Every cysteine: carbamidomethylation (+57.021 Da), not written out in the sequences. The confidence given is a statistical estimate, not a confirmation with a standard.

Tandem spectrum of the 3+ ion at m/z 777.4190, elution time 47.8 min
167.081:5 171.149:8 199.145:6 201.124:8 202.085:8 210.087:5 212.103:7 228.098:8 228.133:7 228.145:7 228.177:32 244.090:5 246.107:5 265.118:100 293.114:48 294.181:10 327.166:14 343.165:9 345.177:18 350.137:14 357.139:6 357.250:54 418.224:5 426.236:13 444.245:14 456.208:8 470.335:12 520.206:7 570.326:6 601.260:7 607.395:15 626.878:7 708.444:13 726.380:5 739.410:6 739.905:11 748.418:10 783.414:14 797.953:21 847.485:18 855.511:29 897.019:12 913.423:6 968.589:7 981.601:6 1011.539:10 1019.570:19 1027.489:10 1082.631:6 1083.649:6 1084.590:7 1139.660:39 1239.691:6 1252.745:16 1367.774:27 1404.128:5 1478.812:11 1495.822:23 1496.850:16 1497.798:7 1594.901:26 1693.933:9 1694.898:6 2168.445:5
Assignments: 171.149 is internal VV-CO; 199.145 is internal VV; 201.124 is internal TV; 228.098 is internal GST-H2O; 228.133 is internal VQ; 246.107 is internal GST; 265.118 is a2; 293.114 is b2; 343.165 is internal VQD; 345.177 is internal GSTV; 350.137 is b3; 357.250 is y3; 470.335 is y4; 520.206 is b5-H2O; 570.326 is y10²⁺; 607.395 is y5; 626.878 is y11²⁺; 708.444 is y6; 739.410 is y13-H2O²⁺; 739.905 is y13-NH3²⁺; 748.418 is y13²⁺; 797.953 is y14²⁺; 847.485 is y15²⁺; 855.511 is y7; 897.019 is y16²⁺; 968.589 is y8; 1019.570 is y19²⁺; 1082.631 is y9; 1139.660 is y10; 1252.745 is y11; 1367.774 is y12; 1478.812 is y13-NH3; 1495.822 is y13; 1594.901 is y14
First choice: YEGSTVVVQDLGNIFTHLPLK
Match confidence: 0.99
Mods: none; Mass error: +1.4 ppm; Matched intensity: 71%; Order taken from the database: Y1-E2, S4-T5, P19-K21

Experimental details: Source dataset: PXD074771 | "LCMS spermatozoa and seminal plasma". The biological source of the sample is Equus caballus. Recorded for this sample: material: seminal plasma. Protein digestion was performed with trypsin. Acquired on Q Exactive HF with HCD.